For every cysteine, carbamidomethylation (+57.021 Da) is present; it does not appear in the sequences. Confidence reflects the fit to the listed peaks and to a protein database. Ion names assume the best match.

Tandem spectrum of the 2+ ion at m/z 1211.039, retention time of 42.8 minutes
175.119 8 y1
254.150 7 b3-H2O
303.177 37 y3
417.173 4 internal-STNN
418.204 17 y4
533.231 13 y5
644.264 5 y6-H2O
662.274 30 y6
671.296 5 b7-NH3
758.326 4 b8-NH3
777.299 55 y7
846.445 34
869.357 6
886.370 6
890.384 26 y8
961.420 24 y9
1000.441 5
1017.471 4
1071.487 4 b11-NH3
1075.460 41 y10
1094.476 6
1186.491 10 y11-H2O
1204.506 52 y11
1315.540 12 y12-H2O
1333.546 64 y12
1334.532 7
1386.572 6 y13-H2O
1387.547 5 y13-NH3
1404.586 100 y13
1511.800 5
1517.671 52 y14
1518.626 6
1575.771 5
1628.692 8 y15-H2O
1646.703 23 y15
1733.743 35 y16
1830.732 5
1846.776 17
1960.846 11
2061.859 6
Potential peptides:
  ASLSTNNSELAEENAIDEDDGAR: 0.99
PTMs: none
Measured neutral mass: 2420.063 Da

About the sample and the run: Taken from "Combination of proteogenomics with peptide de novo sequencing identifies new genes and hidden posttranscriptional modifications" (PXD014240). Organism(s): Sordaria macrospora. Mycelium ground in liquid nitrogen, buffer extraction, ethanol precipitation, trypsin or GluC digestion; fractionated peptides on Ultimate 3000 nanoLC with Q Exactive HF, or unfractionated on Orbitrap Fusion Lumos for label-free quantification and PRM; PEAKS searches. For digestion, trypsin was used.